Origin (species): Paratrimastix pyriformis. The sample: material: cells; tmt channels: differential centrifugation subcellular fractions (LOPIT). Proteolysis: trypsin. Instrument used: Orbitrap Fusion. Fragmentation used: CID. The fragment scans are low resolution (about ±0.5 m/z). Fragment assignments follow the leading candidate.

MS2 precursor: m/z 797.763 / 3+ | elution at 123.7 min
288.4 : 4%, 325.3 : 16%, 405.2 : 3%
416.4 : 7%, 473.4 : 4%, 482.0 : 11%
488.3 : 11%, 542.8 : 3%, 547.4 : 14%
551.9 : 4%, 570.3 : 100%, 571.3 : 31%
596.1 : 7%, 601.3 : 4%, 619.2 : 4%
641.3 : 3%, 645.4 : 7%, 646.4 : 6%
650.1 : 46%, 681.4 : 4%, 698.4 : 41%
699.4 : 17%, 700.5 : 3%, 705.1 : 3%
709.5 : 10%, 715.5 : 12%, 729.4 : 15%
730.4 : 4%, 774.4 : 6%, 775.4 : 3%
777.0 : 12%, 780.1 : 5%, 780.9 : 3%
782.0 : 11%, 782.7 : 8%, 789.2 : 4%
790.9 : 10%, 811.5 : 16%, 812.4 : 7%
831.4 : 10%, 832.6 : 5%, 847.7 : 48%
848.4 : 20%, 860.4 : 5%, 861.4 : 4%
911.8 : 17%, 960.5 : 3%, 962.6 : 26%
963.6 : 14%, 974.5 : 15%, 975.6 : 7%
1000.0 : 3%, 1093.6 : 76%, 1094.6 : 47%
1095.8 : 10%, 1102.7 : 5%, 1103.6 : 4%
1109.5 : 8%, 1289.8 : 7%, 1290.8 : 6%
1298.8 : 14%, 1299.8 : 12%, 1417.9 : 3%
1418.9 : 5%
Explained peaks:
* 473.4 = y4
* 570.3 = y5
* 698.4 = y6
* 811.5 = y7
* 974.5 = y8
* 1102.7 = y9
* 551.9 = y9++
* 601.3 = y10++
* 1298.8 = y11
* 650.1 = y11++
* 715.5 = y12++
* 774.4 = b5
* 831.4 = b6
* 962.6 = b7
* 482.0 = b7++
* 1093.6 = b8
* 547.4 = b8++
* 645.4 = b10++
* 709.5 = b11++
* 790.9 = b12++
* 847.7 = b13++
* 911.8 = b14++
* 1109.5 = b18++
* 681.4 = y6-NH3
* 782.0 = b12-H2O++
* 571.3 = y5 13C
* 699.4 = y6 13C
* 775.4 = b5 13C
* 812.4 = y7 13C
* 963.6 = b7 13C
* 975.6 = y8 13C
* 1094.6 = b8 13C
* 1103.6 = y9 13C
* 1299.8 = y11 13C
Interpretation: (+229.16)-ITTTQGMMPVQYIQPGQIR (prob. 0.99)
Chemical formula: C102[13C]4H176N27[15N]O30S2
Monoisotopic mass: 2390.2653 Da
Share of listed intensity explained: 77%
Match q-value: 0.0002
Residues the ladder does not order: I1-Q5, G16-I18